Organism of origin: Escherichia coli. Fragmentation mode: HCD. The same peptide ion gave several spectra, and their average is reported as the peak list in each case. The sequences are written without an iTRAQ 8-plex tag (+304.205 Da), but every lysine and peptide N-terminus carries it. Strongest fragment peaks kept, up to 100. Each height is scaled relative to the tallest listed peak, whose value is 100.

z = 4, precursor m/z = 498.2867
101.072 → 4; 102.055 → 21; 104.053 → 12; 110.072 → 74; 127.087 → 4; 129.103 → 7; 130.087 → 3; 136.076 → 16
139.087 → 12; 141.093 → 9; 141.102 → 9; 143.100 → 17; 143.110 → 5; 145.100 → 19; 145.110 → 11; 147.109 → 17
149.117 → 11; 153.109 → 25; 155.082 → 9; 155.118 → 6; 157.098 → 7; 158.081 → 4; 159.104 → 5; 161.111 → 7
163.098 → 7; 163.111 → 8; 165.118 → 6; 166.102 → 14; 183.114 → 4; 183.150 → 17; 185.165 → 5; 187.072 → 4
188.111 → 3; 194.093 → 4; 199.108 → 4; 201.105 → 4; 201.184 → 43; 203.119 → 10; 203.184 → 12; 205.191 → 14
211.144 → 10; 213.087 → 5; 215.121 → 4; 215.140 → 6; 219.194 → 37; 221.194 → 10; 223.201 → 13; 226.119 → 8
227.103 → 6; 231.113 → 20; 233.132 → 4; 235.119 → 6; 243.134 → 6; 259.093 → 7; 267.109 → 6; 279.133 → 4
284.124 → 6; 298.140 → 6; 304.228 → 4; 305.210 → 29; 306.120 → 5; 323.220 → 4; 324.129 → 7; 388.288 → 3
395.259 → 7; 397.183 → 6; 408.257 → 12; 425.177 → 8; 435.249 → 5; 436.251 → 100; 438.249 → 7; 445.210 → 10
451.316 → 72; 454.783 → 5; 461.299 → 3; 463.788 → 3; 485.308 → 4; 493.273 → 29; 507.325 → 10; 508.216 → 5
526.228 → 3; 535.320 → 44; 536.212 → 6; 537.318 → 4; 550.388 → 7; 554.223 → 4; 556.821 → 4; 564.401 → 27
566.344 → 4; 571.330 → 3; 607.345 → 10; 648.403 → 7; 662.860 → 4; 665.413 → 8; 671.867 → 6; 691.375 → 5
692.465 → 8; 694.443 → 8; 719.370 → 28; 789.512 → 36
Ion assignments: y1 +K at 451.316; y2 +L at 564.401; y4 +GA at 692.465; y5 +P at 789.512; y5++ at 395.259; y6++ +H at 463.788; y8++ +GE at 556.821; y9++ +T at 607.345; y10++ +E at 671.867; b1 +M at 436.251; b2 +V at 535.320; b3 +L at 648.403; y10-H2O++ at 662.860; a1 at 408.257; a2 at 507.325; PGA internal at 226.119; GEH-H2O internal at 306.120; GEH internal at 324.129; TGEH internal at 425.177; E immonium at 102.055; M immonium at 104.053; H immonium at 110.072; whole tag at 305.210
Peptide call: MVLETGEHPGALK
Conf.: 0.99
Monoisotopic mass: 1989.1179 Da | Matched intensity: 43% | Protein's organism: Escherichia coli